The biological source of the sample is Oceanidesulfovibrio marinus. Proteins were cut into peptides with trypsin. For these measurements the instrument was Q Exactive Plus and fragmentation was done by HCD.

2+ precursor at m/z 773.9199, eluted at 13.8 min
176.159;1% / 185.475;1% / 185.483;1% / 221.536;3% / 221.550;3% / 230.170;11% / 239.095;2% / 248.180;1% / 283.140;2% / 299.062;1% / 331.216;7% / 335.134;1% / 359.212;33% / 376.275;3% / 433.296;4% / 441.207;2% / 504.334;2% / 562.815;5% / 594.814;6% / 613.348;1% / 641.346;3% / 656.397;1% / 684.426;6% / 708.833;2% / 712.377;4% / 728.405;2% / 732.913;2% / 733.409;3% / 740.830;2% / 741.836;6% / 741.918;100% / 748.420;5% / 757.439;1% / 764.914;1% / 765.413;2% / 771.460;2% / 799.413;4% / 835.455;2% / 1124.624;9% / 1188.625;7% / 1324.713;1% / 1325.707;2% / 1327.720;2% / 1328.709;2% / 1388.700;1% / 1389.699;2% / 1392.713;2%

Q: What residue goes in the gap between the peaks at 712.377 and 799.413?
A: The difference is 87.036, which corresponds to serine (S), residue mass 87.032.

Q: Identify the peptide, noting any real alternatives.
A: [+229.1629]-EPGQASPM[+15.9949]AGK[+229.1629]
Posterior probability: 99%
Lower-ranked matches: none close

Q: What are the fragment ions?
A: p-CH4SO++ = 741.92, b1 = 359.21, tag ion = 230.17, y10-CH4SO = 1124.62, y10 = 1188.63, a1 = 331.22, y10++ = 594.81, y5-CH4SO = 684.43, y5 = 748.42, y10-CH4SO++ = 562.82, b6 = 799.41, y2 = 433.30, b5 = 712.38, b4 = 641.35, y1 = 376.28, p-H2O++ M+1 = 765.41, y3 = 504.33, y6 = 835.46, y6-CH4SO = 771.46, int. PGQAS = 441.21, int. PGQ = 283.14, p-H2O++ = 764.91, a4 = 613.35